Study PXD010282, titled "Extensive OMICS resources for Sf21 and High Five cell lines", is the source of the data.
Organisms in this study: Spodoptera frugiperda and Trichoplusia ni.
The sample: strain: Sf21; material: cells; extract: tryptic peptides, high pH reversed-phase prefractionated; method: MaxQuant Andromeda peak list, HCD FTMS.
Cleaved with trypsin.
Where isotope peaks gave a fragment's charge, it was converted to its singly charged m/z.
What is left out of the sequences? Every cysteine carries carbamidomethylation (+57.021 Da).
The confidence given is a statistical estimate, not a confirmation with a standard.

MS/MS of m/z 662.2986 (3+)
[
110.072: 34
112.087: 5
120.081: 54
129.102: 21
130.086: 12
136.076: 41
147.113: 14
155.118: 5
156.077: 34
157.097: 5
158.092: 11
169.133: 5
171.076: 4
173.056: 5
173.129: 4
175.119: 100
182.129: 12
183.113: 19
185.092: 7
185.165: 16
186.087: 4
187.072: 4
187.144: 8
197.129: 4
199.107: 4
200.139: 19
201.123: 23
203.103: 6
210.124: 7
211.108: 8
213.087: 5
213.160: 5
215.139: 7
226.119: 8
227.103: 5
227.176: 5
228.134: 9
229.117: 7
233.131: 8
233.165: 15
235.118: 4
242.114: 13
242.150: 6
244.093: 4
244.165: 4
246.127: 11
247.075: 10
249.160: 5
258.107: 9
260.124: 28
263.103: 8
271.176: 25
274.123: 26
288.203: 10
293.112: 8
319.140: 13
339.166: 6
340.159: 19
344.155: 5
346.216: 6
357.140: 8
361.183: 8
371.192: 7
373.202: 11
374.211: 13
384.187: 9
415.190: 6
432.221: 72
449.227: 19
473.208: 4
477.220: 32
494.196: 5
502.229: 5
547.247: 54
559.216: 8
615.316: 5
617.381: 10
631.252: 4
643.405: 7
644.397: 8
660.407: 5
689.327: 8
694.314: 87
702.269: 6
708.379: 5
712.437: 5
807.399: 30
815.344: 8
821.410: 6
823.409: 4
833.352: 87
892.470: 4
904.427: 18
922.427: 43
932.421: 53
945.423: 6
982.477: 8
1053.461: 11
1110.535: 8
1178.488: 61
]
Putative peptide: TTHHPSGDVMDIFDAADR, 99%
Modified residues: none
Chemical formula: C83H125N25O30S
Monoisotopic mass: 1983.8745 Da
Precursor mass error: -0.3 ppm
Explained intensity: 59%
Backbone bonds with an ion: 12 of 17
Precursor neutral mass: 1983.874 Da
Residues whose order the peaks leave open: P5-D8, A16-D17
Interpreted peaks: [(110.07, "H immonium"), (112.09, "R-NH3 immonium"), (120.08, "F immonium"), (158.09, "y1-NH3"), (173.06, "internal-GD"), (175.12, "y1"), (185.09, "b2-H2O"), (187.07, "internal-DA"), (201.12, "internal-DI-CO"), (203.10, "b2"), (229.12, "internal-DI"), (235.12, "internal-HP"), (242.11, "internal-PSG"), (247.08, "internal-MD"), (258.11, "internal-DAA"), (263.10, "internal-FD"), (340.16, "b3"), (344.16, "y3-NH3"), (357.14, "internal-PSGD"), (361.18, "y3"), (415.19, "y4-NH3"), (432.22, "y4"), (449.23, "a4"), (477.22, "b4"), (547.25, "y5"), (694.31, "y6"), (807.40, "y7"), (815.34, "b8-H2O"), (833.35, "b8"), (904.43, "a9"), (922.43, "y8"), (932.42, "b9"), (1053.46, "y9"), (1178.49, "b11")]